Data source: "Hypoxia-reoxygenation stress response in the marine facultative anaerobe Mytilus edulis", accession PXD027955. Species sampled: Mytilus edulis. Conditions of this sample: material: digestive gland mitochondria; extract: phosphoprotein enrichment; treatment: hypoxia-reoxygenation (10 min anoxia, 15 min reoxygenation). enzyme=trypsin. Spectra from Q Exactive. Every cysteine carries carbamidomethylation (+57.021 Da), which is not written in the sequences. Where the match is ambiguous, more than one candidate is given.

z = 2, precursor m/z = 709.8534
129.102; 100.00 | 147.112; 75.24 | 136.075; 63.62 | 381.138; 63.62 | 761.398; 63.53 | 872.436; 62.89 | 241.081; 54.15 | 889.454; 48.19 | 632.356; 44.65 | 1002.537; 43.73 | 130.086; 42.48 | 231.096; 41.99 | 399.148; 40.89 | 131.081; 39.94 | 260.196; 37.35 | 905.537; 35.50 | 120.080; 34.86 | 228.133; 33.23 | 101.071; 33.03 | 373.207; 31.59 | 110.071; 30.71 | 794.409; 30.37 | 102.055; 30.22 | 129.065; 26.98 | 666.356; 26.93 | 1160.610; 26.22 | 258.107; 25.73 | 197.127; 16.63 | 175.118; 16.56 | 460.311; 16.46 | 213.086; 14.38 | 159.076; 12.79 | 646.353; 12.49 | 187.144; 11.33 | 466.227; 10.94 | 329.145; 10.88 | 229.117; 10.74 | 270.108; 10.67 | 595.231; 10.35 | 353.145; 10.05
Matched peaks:
129.10 → y(1)-H2O
147.11 → y(1)
761.40 → y(7)
872.44 → y(8)-NH3
241.08 → b(2)-H2O
889.45 → y(8)
632.36 → y(6)
1002.54 → y(9)
130.09 → y(1)-NH3
231.10 → a(2)
399.15 → b(4)-H2O
131.08 → int. GT-CO
260.20 → y(2)
101.07 → immonium Q
102.06 → a(1)
1160.61 → y(11)
258.11 → int. QE
460.31 → y(4)
159.08 → int. GT
Match: EEGTLQEGDTVLK
Certainty: firm
Chemical formula: C59H99N15O25 | Theoretical neutral mass: 1417.6937 Da | Cleavages seen: 8 of 12 | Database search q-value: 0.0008 | Source protein: TJP1 (MEDL_8128, A0A8S3QEL3) | Position in protein: 235-247 | Species: Mytilus edulis